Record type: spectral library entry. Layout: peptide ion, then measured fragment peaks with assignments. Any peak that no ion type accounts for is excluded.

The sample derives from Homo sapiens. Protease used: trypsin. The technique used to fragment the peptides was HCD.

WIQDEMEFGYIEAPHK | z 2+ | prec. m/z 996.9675
[101.072,14][Imm-Q] [110.072,7][Imm-H] [120.082,8][Imm-F] [129.103,8][y(1)-H2O]
[136.076,10][Imm-Y] [147.114,7][y(1)] [159.093,26][Imm-W] [235.120,23][internal-PH]
[242.151,6][internal-IQ] [244.094,13][internal-QD] [261.091,6][internal-EM] [266.163,7][y(2)-H2O]
[272.177,100][a(2)] [284.173,21][y(2)] [300.172,28][b(2)] [357.179,6][internal-IQD]
[363.216,10][y(3)-H2O] [373.137,18][internal-QDE] [381.227,74][y(3)] [411.204,6][b(3)-NH3]
[428.232,11][b(3)] [452.264,29][y(4)] [504.178,5][internal-QDEM] [526.232,6][b(4)-NH3]
[543.259,7][b(4)] [563.297,7][y(5)-H2O] [581.308,22][y(5)] [672.302,6][b(5)]
[694.393,18][y(6)] [838.381,9][y(14)-H2O++] [838.879,11][y(14)-NH3++] [857.458,8][y(7)]
[914.479,36][y(8)] [1061.549,35][y(9)] [1190.592,25][y(10)] [1321.633,22][y(11)]
[1450.675,12][y(12)] [1565.703,21][y(13)] [1675.746,5][y(14)-H2O] [1676.742,11][y(14)-NH3]
[1693.763,14][y(14)]
Confidence in the match: near certain, 99%

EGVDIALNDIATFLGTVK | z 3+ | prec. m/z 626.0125
[120.082,11][Imm-F] [147.114,7][y(1)] [157.135,7][internal-IA-CO] [185.130,7][internal-IA]
[187.073,3][b(2)] [201.125,9][internal-TV] [228.135,3][internal-LN] [229.120,7][internal-DI]
[230.079,12][internal-ND] [268.130,6][b(3)-H2O] [286.143,3][b(3)] [300.158,8][internal-DIA]
[343.164,15][internal-LND] [347.231,8][y(3)] [383.159,30][b(4)-H2O] [383.232,3][y(7)++]
[386.242,3][y(4)-H2O] [401.169,9][b(4)] [404.255,21][y(4)] [414.201,24][internal-ALND]
[486.258,3][a(5)] [496.244,15][b(5)-H2O] [514.256,10][b(5)] [517.338,21][y(5)]
[557.297,3][a(6)] [567.286,14][b(6)-H2O] [585.292,16][b(6)] [664.404,20][y(6)]
[670.383,2][a(7)] [680.363,3][b(7)-H2O] [698.374,11][b(7)] [765.459,45][y(7)]
[795.399,3][b(8)-NH3] [812.417,3][b(8)] [818.486,21][y(8)-H2O] [836.494,100][y(8)]
[909.435,3][b(9)-H2O] [927.453,31][b(9)] [949.583,6][y(9)] [1046.589,2][y(10)-H2O]
[1064.603,7][y(10)] [1160.650,7][y(11)-H2O] [1178.654,3][y(11)]
Confidence in the match: near certain, 99%

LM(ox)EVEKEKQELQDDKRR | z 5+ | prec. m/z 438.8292
[175.118,14][y(1)] [197.128,9][b(2)-CH4SO] [201.123,6][internal-EV-CO] [221.647,10][y(3)-NH3++]
[229.118,3][internal-EV] [230.160,100][y(3)++] [249.089,5][internal-M(ox)E-CO] [261.126,7][b(2)]
[277.084,5][internal-M(ox)E] [287.674,17][y(4)++] [345.187,6][y(5)++] [359.118,2][internal-QDD]
[376.152,4][internal-M(ox)EV] [390.168,7][b(3)] [400.210,5][y(6)-H2O++] [400.702,10][y(6)-NH3++]
[409.216,19][y(6)++] [459.313,3][y(3)] [465.757,18][y(7)++] [486.251,2][internal-EVEK]
[521.274,5][y(8)-H2O++] [524.951,7][y(12)+++] [530.279,15][y(8)++] [567.965,6][y(13)+++]
[585.304,3][y(9)-H2O++] [585.796,10][y(9)-NH3++] [594.308,13][y(9)++] [600.988,10][y(14)+++]
[644.001,4][y(15)+++] [658.356,9][y(10)++] [713.873,3][y(11)-H2O++] [714.367,3][y(11)-NH3++]
[722.877,8][y(11)++] [786.922,3][y(12)++] [851.444,3][y(13)++]
Confidence in the match: near certain, 99%

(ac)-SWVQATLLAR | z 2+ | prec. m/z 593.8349
[158.093,2][y(1)-NH3] [159.092,61][Imm-W] [175.119,10][y(1)] [200.103,1][internal-QA]
[228.134,5][internal-VQ] [229.130,3][y(2)-NH3] [246.156,12][y(2)] [258.161,9][internal-WV-CO]
[286.156,4][internal-WV] [288.135,2][a(2)] [298.118,58][b(2)-H2O] [316.129,29][b(2)]
[342.214,3][y(3)-NH3] [359.242,10][y(3)] [377.734,6][y(7)-H2O++] [387.202,5][a(3)]
[415.198,18][b(3)] [472.324,9][y(4)] [520.799,3][y(9)-NH3++] [543.258,2][b(4)]
[573.373,26][y(5)] [614.293,3][b(5)] [626.399,2][y(6)-H2O] [644.409,54][y(6)]
[697.331,2][b(6)-H2O] [754.456,8][y(7)-H2O] [755.445,16][y(7)-NH3] [772.468,100][y(7)]
[854.514,1][y(8)-NH3] [871.537,25][y(8)]
Confidence in the match: near certain, 99%